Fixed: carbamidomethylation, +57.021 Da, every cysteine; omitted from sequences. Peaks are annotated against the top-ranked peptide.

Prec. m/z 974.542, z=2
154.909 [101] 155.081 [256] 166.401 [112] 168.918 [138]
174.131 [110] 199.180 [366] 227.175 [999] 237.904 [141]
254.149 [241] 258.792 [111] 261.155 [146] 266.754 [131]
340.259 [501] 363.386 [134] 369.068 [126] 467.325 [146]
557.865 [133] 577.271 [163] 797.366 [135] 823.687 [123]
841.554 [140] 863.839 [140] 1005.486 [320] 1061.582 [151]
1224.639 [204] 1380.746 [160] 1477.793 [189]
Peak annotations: int. PG (155.081) | a2 (199.180) | b2 (227.175) | int. PGV (254.149) | y2 (261.155) | b3 (340.259) | y10 (1061.582) | y11 (1224.639) | y13 (1380.746) | y14 (1477.793)
Possible sequences:
1. LLLMPGVYSTTGEIIVNK 90%
From protein: Fibronectin, type III domain protein (Fjoh_0183, A5FNJ9); Location: 243-260; Taxon: Flavobacterium johnsoniae

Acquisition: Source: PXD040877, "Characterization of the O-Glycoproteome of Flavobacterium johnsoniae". Organism: Flavobacterium johnsoniae UW101. Proteins were cut into peptides with trypsin. Instrument = Orbitrap Fusion Lumos.